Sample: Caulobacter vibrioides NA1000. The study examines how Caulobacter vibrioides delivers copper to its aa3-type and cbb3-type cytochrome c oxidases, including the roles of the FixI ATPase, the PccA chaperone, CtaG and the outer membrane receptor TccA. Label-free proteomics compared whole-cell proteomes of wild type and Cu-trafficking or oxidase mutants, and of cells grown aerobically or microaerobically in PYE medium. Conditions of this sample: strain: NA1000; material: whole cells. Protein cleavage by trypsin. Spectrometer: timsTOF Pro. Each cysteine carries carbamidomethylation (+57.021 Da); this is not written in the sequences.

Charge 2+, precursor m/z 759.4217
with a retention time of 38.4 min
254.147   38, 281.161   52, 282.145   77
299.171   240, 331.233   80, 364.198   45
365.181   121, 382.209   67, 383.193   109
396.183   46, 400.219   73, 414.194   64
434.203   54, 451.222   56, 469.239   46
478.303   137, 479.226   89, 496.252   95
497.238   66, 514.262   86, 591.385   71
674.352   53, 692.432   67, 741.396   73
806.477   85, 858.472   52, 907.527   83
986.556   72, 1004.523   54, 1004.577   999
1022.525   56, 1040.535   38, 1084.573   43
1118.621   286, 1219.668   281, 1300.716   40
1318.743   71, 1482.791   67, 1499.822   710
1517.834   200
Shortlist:
* QAVTNPTNTLFAIK, probability 99%
PTMs: none; Chemical formula: C68H112N18O21; Backbone bonds with an ion: 10 of 13; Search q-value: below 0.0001; Species: Caulobacter vibrioides; Neutral mass: 1516.829 Da; Order taken from the database: Q1-A2, A12-K14
Labelled peaks:
254.147   38 = n/a, 281.161   52 = b3-H2O, 282.145   77 = b3-NH3
299.171   240 = b3, 331.233   80 = y3, 364.198   45 = n/a
365.181   121 = n/a, 382.209   67 = b4-H2O, 383.193   109 = b4-NH3
396.183   46 = n/a, 400.219   73 = b4, 414.194   64 = n/a
434.203   54 = n/a, 451.222   56 = n/a, 469.239   46 = n/a
478.303   137 = y4, 479.226   89 = n/a, 496.252   95 = b5-H2O
497.238   66 = b5-NH3, 514.262   86 = b5, 591.385   71 = y5
674.352   53 = int. PTNTLF, 692.432   67 = y6, 741.396   73 = n/a
806.477   85 = y7, 858.472   52 = n/a, 907.527   83 = y8
986.556   72 = n/a, 1004.523   54 = n/a, 1004.577   999 = y9
1022.525   56 = b10-H2O, 1040.535   38 = b10, 1084.573   43 = n/a
1118.621   286 = y10, 1219.668   281 = y11, 1300.716   40 = y12-H2O
1318.743   71 = y12, 1482.791   67 = n/a, 1499.822   710 = n/a
1517.834   200 = p